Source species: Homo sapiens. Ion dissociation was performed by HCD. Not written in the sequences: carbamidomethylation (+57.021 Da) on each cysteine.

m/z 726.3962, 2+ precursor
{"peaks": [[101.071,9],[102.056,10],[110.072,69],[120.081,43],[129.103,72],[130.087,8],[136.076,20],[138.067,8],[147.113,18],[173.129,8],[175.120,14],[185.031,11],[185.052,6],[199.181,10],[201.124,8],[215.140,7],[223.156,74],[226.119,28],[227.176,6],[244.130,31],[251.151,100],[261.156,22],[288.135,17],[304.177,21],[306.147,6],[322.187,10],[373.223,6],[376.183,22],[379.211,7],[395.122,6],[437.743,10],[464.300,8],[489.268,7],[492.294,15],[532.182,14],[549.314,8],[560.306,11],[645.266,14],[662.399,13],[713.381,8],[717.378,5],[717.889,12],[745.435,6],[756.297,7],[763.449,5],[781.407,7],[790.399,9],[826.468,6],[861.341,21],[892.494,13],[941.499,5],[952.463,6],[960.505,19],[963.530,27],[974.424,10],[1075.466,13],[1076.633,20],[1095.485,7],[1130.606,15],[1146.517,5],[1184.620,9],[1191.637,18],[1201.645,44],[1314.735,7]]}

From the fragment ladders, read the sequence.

The precursor sits at m/z 726.3962 with charge 2+, so the neutral mass is 1450.778 Da.

The y ions, taken from the C-terminus, build up from water plus a proton (19.018):
y2 261.156: +242.138 = possibly E + L/I, or K + N (order not shown)
y3 376.183: +115.027 = D
y4 489.268: +113.085 = L/I
y5 560.306: +71.038 = A
y7 790.399: +230.093 = possibly E + T, or M + V (order not shown)
y9 960.505: +170.106 = possibly A + V, or G + L/I (order not shown)
y11 1130.606: +170.101 = possibly A + V, or G + L/I (order not shown)
y12 1201.645: +71.039 = A
y13 1314.735: +113.090 = L/I
Spacing between the final y ion and MH+: 137.05 = H

b series, reading in from the N-terminus, initial value a proton (1.007):
b2 251.151: +250.144 = possibly H + L/I (order not shown)
b3 322.187: +71.036 = A
b4 379.211: +57.024 = G
b5 492.294: +113.083 = L/I
b6 549.314: +57.020 = G
b7 662.399: +113.085 = L/I
b8 763.449: +101.050 = T
b9 892.494: +129.045 = E
b10 963.530: +71.036 = A
b12 1191.637: +228.107 = possibly D + L/I, or E + V, or M + P (order not shown)
What is left from the last b ion to MH+ less water: 242.14 = possibly E + L/I, or K + N (order not shown)

So far the sequence reads HLAGLGLTEALD{242.138}, with masses in place of the unread parts. Read L as L or I.

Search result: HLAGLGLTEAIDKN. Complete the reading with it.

KN weighs 242.138, for the gap of 242.138.
Its calculated mass is 1450.778 Da, and the precursor gives 1450.778.

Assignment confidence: very strong
Assigned peaks:
102.056  immonium E
110.072  immonium H
215.140  internal LT
223.156  a2
244.130  y2-NH3
251.151  b2
261.156  y2
304.177  b3-H2O
322.187  b3
373.223  b8-H2O^2+
376.183  y3
379.211  b4
437.743  b9-H2O^2+
464.300  a5
489.268  y4
492.294  b5
549.314  b6
560.306  y5
662.399  b7
717.889  p-NH3^2+
745.435  b8-H2O
763.449  b8
790.399  y7
892.494  b9
960.505  y9
963.530  b10
1130.606  y11
1184.620  y12-NH3
1191.637  b12
1201.645  y12
1314.735  y13